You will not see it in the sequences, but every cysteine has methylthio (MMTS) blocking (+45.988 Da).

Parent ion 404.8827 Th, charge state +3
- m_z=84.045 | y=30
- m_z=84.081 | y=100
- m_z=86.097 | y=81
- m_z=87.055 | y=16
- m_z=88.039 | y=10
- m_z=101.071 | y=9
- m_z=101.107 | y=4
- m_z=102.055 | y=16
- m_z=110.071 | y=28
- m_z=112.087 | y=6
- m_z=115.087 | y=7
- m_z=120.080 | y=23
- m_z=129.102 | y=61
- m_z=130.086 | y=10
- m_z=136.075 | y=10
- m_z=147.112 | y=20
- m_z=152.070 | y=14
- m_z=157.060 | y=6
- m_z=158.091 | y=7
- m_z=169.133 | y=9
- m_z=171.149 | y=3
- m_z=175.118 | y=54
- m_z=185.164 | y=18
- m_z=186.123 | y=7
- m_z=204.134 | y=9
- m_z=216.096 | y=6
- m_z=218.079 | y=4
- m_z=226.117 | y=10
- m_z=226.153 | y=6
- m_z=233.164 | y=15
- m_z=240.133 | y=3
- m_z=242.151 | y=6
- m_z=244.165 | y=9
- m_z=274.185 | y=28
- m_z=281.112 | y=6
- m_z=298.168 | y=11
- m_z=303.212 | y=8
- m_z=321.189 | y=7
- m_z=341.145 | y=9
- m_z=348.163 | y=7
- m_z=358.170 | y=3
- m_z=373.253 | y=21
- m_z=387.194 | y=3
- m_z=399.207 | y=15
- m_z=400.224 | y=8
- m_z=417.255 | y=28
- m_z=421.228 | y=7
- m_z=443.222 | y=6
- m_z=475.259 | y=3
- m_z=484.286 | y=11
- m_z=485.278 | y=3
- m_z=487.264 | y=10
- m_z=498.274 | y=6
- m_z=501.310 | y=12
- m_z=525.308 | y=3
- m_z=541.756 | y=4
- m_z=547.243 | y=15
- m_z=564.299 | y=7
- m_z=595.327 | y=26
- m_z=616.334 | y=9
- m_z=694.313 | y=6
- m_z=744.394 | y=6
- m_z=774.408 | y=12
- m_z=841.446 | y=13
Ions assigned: 84.081 -> K-NH3 immonium; 175.118 -> y1; 84.045 -> E-H2O immonium; 274.185 -> y2; 373.253 -> y3; 87.055 -> a1; 102.055 -> E immonium; 399.207 -> parent-NH3^3; 841.446 -> y7; 501.310 -> y4; 484.286 -> y4-NH3; 226.117 -> b4-H2O^2; 88.039 -> D immonium; 341.145 -> internal-PQD; 101.071 -> Q immonium; 616.334 -> y5; 158.091 -> y1-NH3; 421.228 -> y7^2; 744.394 -> y6; 694.313 -> b6-H2O; 112.087 -> R-NH3 immonium; 216.096 -> a2; 101.107 -> K immonium; 485.278 -> y8^2
Call: NEKPQDQVVR 99%
Calculated monoisotopic mass: 1211.6258 Da
Precursor mass error: +0.3 ppm
Bonds covered: 8 of 9
Source protein: Protein TMA108 (TMA108, P40462)
Protein's organism: Saccharomyces cerevisiae
Precursor neutral mass: 1211.626 Da
Order not fixed by the main ion series: N1-E2

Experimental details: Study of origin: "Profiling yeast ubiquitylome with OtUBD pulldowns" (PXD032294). This sample is of Saccharomyces cerevisiae origin. Digestion protease: trypsin. Measured on Q Exactive.